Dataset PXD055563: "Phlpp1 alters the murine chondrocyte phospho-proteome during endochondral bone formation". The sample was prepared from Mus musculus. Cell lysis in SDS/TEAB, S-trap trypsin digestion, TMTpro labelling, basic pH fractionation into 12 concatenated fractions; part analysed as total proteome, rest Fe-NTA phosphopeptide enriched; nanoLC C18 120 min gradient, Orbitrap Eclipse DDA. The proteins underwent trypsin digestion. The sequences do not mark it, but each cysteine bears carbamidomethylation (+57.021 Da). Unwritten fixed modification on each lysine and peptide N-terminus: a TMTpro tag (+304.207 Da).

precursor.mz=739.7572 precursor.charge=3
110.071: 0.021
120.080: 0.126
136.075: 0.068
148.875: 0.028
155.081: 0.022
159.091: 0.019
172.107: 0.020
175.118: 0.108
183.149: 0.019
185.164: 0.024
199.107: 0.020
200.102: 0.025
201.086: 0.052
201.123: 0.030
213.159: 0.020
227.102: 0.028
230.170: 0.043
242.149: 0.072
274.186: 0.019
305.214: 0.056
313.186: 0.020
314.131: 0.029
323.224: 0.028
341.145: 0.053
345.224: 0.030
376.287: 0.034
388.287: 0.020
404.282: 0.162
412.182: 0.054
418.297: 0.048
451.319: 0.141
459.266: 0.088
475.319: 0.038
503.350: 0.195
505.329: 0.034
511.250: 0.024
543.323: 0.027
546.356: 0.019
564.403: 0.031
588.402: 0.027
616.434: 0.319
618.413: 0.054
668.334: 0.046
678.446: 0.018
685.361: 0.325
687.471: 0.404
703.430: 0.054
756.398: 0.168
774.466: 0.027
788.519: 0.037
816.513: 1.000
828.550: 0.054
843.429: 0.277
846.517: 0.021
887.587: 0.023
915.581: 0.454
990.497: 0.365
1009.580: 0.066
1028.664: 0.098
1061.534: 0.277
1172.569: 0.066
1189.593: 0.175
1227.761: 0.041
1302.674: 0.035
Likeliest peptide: VVLAEVIQAFSAPENAVR
Posterior probability: 99%
Mods: only the fixed ones
Precursor mass error: +0.4 ppm
Cleavages seen: 16 of 17
Organism: Mus musculus
Order taken from the database: P13-E14
Labelled peaks: 120.080 [F immonium], 172.107 [QA-CO internal], 175.118 [y1], 185.164 [VL-CO internal], 199.107 [PE-CO internal], 200.102 [QA internal], 201.086 [AE internal], 213.159 [VL internal], 227.102 [PE internal], 242.149 [IQ internal], 274.186 [y2], 305.214 [cleaved tag], 313.186 [IQA internal], 341.145 [PEN internal], 345.224 [y3], 376.287 [a1], 404.282 [b1], 412.182 [APEN internal], 459.266 [y4], 503.350 [b2], 511.250 [PENAV internal], 616.434 [b3], 668.334 [y6-NH3], 685.361 [y6], 687.471 [b4], 756.398 [y7], 788.519 [a5], 816.513 [b5], 843.429 [y8], 887.587 [a6], 915.581 [b6], 990.497 [y9], 1028.664 [b7], 1061.534 [y10], 1172.569 [y11-NH3], 1189.593 [y11], 1227.761 [b9], 1302.674 [y12]
Probable second peptide in the scan: VAIDASM(ox)SIYQFLIAVR, charge 3, m/z 739.75; its peaks: 475.319 [b2], 588.402 [b3], 703.430 [b4], 774.466 [b5], 846.517 [y7], 1009.580 [y8]